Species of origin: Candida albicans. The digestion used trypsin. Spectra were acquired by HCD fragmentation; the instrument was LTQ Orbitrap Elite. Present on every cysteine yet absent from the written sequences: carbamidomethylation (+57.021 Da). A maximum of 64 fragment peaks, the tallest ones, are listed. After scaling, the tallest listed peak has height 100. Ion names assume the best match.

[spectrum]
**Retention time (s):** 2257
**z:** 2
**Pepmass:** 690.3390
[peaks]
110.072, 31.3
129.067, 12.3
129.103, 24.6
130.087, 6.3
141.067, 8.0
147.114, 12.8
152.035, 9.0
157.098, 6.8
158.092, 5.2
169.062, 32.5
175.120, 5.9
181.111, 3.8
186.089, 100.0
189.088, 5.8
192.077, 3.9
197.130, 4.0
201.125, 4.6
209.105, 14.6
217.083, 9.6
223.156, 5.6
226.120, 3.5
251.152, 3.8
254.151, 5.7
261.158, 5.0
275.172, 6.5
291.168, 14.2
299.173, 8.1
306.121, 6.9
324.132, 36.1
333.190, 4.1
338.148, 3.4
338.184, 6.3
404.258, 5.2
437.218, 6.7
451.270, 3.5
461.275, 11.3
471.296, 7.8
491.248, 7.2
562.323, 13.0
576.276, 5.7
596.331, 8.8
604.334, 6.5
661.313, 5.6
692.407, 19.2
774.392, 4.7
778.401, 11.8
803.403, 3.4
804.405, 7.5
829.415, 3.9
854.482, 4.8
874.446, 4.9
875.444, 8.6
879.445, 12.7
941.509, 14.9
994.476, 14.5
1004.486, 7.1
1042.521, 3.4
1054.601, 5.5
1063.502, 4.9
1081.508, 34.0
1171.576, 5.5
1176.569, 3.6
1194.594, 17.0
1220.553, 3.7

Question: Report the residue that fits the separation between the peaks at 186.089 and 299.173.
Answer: The difference is 113.084, which corresponds to leucine or isoleucine (L/I), residue mass 113.084.

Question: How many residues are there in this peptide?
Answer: The peptide has 14 residues.

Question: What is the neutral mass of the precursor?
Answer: It is 1378.663 Da, since (m/z − 1.00728) × 2 gives that value.

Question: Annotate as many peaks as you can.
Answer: y1 147.114; y3 291.168; y5 461.275; y6 562.323; y8 778.401; y9 879.445; y10 994.476; y11 1081.508; y12 1194.594; b2 186.089; b3 299.173; y1-H2O 129.103; y1-NH3 130.087; y11-H2O 1063.502; b2-NH3 169.062; a2 158.092; internal-TS 189.088; internal-LS 201.125; internal-DT 217.083

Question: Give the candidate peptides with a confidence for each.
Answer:
- GQLSDTSETGLGSK (confident, 99%)
Further peaks fit a co-eluting peptide: DAHISHIISEGAK [z=2] - y3 275.172; b3 324.132; b4 437.218; y5 491.248; y6 604.334; b6 661.313; b7 774.392; y8 854.482; y9 941.509; y10 1054.601